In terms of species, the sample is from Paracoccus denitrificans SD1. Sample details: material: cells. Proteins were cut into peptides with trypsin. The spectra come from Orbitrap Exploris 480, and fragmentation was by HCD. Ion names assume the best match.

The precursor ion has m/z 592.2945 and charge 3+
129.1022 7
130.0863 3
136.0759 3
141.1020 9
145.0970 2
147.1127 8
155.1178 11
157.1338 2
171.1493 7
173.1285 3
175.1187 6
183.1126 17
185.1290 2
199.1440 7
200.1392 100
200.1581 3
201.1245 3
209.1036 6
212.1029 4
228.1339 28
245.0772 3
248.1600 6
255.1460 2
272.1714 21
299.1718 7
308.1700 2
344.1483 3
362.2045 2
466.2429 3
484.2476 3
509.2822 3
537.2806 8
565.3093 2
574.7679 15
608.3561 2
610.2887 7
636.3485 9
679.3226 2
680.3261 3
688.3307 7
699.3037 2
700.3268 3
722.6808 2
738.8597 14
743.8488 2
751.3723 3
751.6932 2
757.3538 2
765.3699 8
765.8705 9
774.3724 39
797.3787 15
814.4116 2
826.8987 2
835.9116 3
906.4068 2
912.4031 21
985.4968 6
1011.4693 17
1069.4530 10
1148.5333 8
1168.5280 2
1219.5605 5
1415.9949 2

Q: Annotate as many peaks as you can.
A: y1-H2O 129.1022; y1-NH3 130.0863; y1 147.1127; IA-CO internal 157.1338; IA internal 185.1290; a2 200.1392; AH internal 209.1036; b2 228.1339; y2 248.1600; b3 299.1718; VAH internal 308.1700; y3 362.2045; y10 2+ 574.7679; y11 2+ 610.2887; y13-H2O 2+ 679.3226; y13 2+ 688.3307; y14 2+ 738.8597; y15-H2O 2+ 765.3699; y15-NH3 2+ 765.8705; y15 2+ 774.3724; y7 797.3787; y8 912.4031; y9 1011.4693; y10 1148.5333; y11 1219.5605

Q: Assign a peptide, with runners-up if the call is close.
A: NIATGVAHVN[Deamidated]SSFNNTK
How sure: 0.98